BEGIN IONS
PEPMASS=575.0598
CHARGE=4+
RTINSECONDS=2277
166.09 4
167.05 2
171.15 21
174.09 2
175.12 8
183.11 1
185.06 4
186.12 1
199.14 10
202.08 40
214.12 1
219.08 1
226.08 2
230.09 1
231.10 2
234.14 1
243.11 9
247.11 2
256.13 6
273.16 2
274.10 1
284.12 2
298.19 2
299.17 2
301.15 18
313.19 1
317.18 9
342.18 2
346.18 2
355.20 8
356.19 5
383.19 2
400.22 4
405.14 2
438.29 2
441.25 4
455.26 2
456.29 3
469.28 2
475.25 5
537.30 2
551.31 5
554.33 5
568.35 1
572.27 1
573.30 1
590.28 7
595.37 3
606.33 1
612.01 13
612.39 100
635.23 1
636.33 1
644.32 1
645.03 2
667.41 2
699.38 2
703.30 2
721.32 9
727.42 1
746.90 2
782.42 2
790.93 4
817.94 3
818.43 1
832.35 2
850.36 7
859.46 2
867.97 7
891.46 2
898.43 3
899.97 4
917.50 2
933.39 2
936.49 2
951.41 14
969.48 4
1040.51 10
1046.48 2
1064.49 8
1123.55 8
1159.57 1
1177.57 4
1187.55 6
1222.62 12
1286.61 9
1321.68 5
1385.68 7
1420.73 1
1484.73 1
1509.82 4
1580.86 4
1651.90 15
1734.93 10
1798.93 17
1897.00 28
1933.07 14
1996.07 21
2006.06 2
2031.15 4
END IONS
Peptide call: SNVVVM[+15.9949]AATNRPNSIDPALRR
Probability: 99%
Theoretical neutral mass: 2296.2070 Da
Explained intensity: 36%
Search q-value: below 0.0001
Protein match: CDC48 protein (SMACR_00109, A0A8S8ZNS3)
Protein's organism: Sordaria macrospora
Observed mass: 2296.210 Da
Residues the ladder does not order: S1-N2, T9-I15, D16-R20
Matched peaks: 171.15 (internal VV-CO), 174.09 (a(2)), 175.12 (y(1)), 185.06 (b(2)-NH3), 186.12 (internal NV-CO), 199.14 (internal VV), 202.08 (b(2)), 214.12 (internal NV), 219.08 (internal M[+15.9949]A), 247.11 (internal VM[+15.9949]), 273.16 (a(3)), 284.12 (b(3)-NH3), 298.19 (y(5)-NH3(2+)), 301.15 (b(3)), 313.19 (internal NVV), 346.18 (internal VVM[+15.9949]), 383.19 (b(4)-NH3), 400.22 (b(4)), 551.31 (y(15)(3+)), 595.37 (y(5)-NH3), 699.38 (y(19)(3+)), 727.42 (y(6)), 746.90 (y(13)-NH3(2+)), 782.42 (y(14)-NH3(2+)), 790.93 (y(14)(2+)), 817.94 (y(15)-NH3(2+)), 867.97 (y(16)-CH4SO(2+)), 891.46 (y(16)-NH3(2+)), 899.97 (y(16)(2+)), 1509.82 (y(13)), 1580.86 (y(14)), 1651.90 (y(15)), 1734.93 (y(16)-CH4SO), 1798.93 (y(16)), 1933.07 (y(18)-CH4SO)

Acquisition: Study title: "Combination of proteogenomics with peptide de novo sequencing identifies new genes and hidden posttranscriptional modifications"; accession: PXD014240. Sample source (organism): Sordaria macrospora. Experimental condition: strain: R19027 (wild type); genotype: wild type; genome: PRJNA391581; material: mycelium; time: 7 days; medium: BMM liquid medium; method: trypsin digestion, pH 8. Enzyme: trypsin.